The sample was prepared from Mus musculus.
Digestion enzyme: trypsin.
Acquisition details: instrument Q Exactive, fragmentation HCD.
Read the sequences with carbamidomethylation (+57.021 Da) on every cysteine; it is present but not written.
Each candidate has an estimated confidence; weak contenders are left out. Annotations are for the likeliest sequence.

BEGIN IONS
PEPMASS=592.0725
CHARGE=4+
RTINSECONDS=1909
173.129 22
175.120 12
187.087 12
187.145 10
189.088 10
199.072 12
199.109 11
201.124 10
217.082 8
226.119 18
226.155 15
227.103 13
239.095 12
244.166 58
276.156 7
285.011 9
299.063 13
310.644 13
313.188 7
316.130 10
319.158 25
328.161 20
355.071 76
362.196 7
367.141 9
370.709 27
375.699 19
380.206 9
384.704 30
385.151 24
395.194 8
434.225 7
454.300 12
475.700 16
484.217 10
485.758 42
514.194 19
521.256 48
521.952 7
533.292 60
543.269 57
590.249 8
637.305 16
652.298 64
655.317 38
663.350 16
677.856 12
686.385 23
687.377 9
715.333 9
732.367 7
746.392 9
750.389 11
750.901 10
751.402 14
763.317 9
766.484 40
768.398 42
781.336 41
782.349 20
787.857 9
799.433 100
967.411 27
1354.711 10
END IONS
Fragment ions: 244.166: y2 +PK | 454.300: y4 +PI | 766.484: y7 +PSK | 686.385: y12++ | 750.901: y13++ +E | 799.433: y14++ +P | 533.292: y14+++ | 746.392: y21+++ | 380.206: b4 | 655.317: b7 +SST | 328.161: b7++ | 768.398: b8 +L | 384.704: b8++ | 226.155: y2-H2O | 226.119: b3-NH3 | 362.196: b4-H2O | 637.305: b7-H2O | 319.158: b7-H2O++ | 750.389: b8-H2O | 375.699: b8-H2O++ | 189.088: ST internal | 199.072: ES-H2O internal | 199.109: PE-CO internal | 217.082: ES internal | 227.103: PE internal | 313.188: KPS internal | 590.249: PESFE internal | 751.402: y13++ iso1
Hits:
1. KGGHSSTLPESFENKPSKPIPK	fairly confident
PTMs: none; Formula: C105H169N29O33; Calculated mass: 2364.2438 Da; Error: +7.2 ppm; Matched intensity: 48%; Bond coverage: 9 of 21; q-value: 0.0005; Order taken from the database: G2-H4, S5-T7, S11-K15, P16-K18, P19-I20, P21-K22